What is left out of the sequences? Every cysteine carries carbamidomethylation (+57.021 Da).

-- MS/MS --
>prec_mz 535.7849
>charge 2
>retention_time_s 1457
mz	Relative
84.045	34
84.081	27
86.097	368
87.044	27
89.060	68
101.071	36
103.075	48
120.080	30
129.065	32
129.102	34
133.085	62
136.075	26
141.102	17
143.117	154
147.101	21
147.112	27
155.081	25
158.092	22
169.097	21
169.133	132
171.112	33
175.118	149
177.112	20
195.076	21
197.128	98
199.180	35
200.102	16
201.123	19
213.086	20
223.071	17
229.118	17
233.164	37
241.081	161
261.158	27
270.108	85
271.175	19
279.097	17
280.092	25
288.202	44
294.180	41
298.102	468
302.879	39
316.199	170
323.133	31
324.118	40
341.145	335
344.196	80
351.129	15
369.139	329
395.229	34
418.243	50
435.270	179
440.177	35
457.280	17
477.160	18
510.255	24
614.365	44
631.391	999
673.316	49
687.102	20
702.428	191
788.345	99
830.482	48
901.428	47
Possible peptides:
  [-17.0265]-QEGAAPVFIR	firm
Modified residues: cyclisation to pyroglutamate on the N-terminus
Elemental formula: C49H75N13O14
Precursor error: -0.4 ppm
Matched intensity: 79%
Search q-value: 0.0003
From protein: Titin (Ttn, A2ASS6)
Location: 3504-3513
Protein's organism: Mus musculus
Order taken from the database: Q1-E2, P6-V7
Fragment assignments: y1 = 175.118, y2 = 288.202, y3 = 435.270, y5 = 631.391, y5^2 = 316.199, y6 = 702.428, y8 = 830.482, b2 = 241.081, b3 = 298.102, b4 = 369.139, b5 = 440.177, y1-17 = 158.092, y2-17 = 271.175, y3-17 = 418.243, y5-17 = 614.365, b2-18 = 223.071, b3-18 = 280.092, b4-18 = 351.129, a1 = 84.045, a2 = 213.086, a3 = 270.108, a4 = 341.145, internal GA = 129.065, internal AP-28 = 141.102, internal AP = 169.097, internal PV-28 = 169.133, internal PV = 197.128, internal GAA = 200.102, internal FI-28 = 233.164, internal FI = 261.158, internal PVF = 344.196, internal PVFI = 457.280, imm. L/I = 86.097, imm. Q = 101.071, imm. F = 120.080

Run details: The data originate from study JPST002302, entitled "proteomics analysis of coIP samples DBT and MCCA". The sample was sourced from Mus musculus. Sample conditions: treatment: anti-MCCA antibody pull-down. Protease: trypsin. Tandem mass spectra were obtained on Q Exactive by means of HCD fragmentation.